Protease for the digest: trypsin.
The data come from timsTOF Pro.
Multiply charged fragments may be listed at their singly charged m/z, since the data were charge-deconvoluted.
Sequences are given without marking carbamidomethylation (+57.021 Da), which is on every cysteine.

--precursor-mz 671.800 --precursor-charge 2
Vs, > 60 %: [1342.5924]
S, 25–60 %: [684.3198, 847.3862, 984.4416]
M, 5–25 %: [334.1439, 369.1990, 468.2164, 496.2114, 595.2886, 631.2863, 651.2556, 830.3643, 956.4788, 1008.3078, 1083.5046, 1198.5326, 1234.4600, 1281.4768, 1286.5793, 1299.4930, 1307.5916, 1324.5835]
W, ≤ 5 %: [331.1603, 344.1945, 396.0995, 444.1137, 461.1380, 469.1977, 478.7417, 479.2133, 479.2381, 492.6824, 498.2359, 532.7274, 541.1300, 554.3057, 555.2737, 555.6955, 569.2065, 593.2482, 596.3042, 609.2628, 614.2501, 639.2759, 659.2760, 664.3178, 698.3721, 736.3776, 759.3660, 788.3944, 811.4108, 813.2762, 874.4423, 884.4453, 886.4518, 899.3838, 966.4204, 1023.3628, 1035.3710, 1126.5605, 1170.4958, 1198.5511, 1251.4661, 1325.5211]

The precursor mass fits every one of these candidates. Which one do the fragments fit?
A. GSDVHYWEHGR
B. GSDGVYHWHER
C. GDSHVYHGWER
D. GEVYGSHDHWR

Chosen: A (GSDVHYWEHGR). A count of matched b and y ions gives 9 for A, 2 for B, 5 for C and 1 for D.

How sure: 99%
Interpreted peaks:
mz,ion
369.20,y(3)
468.22,a(5)
496.21,b(5)
498.24,y(4)
659.28,b(6)
684.32,y(5)
830.36,y(6)-NH3
847.39,y(6)
966.42,y(7)-H2O
984.44,y(7)
1083.50,y(8)
1198.53,y(9)
1342.59,prec